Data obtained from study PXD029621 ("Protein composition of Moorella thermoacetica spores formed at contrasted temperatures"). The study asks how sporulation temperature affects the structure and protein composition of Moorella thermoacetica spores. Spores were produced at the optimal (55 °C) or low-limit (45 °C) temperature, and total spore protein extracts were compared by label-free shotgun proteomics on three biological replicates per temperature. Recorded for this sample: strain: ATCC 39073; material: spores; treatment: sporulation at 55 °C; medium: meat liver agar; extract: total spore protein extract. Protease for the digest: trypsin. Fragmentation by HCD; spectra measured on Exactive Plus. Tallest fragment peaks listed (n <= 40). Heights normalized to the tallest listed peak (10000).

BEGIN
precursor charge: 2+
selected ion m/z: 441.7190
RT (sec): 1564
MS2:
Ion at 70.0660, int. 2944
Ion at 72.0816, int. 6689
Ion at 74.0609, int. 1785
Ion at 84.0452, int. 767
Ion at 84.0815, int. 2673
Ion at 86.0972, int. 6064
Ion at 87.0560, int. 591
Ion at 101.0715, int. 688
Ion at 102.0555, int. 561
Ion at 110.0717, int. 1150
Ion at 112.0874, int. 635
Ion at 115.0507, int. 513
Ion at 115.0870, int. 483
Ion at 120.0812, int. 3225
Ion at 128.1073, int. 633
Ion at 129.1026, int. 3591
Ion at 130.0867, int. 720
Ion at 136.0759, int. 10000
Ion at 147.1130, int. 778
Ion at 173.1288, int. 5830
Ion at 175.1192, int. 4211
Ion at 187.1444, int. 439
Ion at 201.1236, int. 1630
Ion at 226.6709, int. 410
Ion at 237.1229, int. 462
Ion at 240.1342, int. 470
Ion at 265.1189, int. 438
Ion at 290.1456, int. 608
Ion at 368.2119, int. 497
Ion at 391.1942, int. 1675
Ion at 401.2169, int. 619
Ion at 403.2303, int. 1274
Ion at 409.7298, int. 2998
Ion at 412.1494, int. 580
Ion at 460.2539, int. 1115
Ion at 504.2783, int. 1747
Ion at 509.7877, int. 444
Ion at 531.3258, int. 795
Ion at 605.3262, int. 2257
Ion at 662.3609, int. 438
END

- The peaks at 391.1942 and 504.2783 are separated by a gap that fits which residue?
  The gap amounts to 113.0841; the matching residue is leucine or isoleucine (L/I) at residue mass 113.0841.

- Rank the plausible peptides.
  1. GGYTLTDR (confidence 0.99)

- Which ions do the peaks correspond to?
  m/z 74.0609: imm T
m/z 86.0972: imm L/I
m/z 87.0560: a2+
m/z 112.0874: imm R-NH3
m/z 115.0507: b2+
m/z 136.0759: imm Y
m/z 175.1192: y1+
m/z 290.1456: y2+
m/z 391.1942: y3+
m/z 504.2783: y4+
m/z 605.3262: y5+

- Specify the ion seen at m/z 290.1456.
  Ion y2+ is the peak at m/z 290.1456: the last 2 residues (DR), charge 1+.

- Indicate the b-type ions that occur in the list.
  b2.

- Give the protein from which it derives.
  Extracellular solute-binding protein, family 1 (Moth_0067, Q2RMD3), residues 205 to 212; the same sequence is also encoded elsewhere (other genes: 3).